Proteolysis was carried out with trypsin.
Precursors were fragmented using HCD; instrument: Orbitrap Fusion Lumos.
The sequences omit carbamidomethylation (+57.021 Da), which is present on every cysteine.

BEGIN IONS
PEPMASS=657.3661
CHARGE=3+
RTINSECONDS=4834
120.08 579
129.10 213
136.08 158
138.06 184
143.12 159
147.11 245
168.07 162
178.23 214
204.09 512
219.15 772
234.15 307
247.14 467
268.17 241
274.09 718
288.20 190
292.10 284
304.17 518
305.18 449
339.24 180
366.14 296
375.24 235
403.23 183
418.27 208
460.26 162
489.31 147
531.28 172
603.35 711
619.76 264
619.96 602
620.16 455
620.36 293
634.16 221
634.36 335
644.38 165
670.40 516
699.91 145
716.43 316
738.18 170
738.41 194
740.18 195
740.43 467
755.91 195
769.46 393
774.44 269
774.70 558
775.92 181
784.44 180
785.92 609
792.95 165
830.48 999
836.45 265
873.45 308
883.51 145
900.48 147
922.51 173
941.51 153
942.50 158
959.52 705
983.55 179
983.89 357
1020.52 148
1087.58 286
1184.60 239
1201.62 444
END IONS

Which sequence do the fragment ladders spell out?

The 3+ precursor ion, m/z 657.3661, has neutral mass 1969.076 Da.

Reading the y ions from the C-terminus, with water plus a proton (19.018) as the start:
y1 147.11: +128.09 = K
y2 234.15: +87.04 = S
y3 305.18: +71.03 = A
y4 418.27: +113.09 = L/I
y5 489.31: +71.04 = A
y6 603.35: +114.04 = N
y7 716.43: +113.08 = L/I
y8 830.48: +114.05 = N
y9 959.52: +129.04 = E
y10 1087.58: +128.06 = Q
y11 1201.62: +114.04 = N
Going from the last y ion to the whole peptide (MH+): 768.46 = an open gap

The b ions, taken from the N-terminus, build up from a proton (1.007):
b2 247.14: +246.13 = possibly F + V (order not shown)
b3 304.17: +57.03 = G
b4 403.23: +99.06 = V
b5 460.26: +57.03 = G
b7 670.40: +210.14 = possibly L/I + P (order not shown)
b8 769.46: +99.06 = V
b9 883.51: +114.05 = N

Together the steps give <gap 246.13>GVG<gap 210.14>VNQENLNALASK, with each open stretch written as its mass. Any L could be I.

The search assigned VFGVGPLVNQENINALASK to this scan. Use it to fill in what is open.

246.13 Da is VF, whose residues add up to 246.137.
210.14 Da is PL, whose residues add up to 210.137.
Its calculated mass is 1969.063 Da, and the precursor gives 1969.076.

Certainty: 99%
Ions assigned:
120.08 → imm(F)
129.10 → y1-H2O
147.11 → y1
219.15 → a2
234.15 → y2
247.14 → b2
268.17 → int(GPL)
304.17 → b3
305.18 → y3
375.24 → a4
403.23 → b4
418.27 → y4
460.26 → b5
489.31 → y5
603.35 → y6
670.40 → b7
716.43 → y7
755.91 → y14 2+
769.46 → b8
775.92 → y15-NH3 2+
784.44 → y15 2+
830.48 → y8
883.51 → b9
941.51 → y9-H2O
942.50 → y9-NH3
959.52 → y9
1087.58 → y10
1184.60 → y11-NH3
1201.62 → y11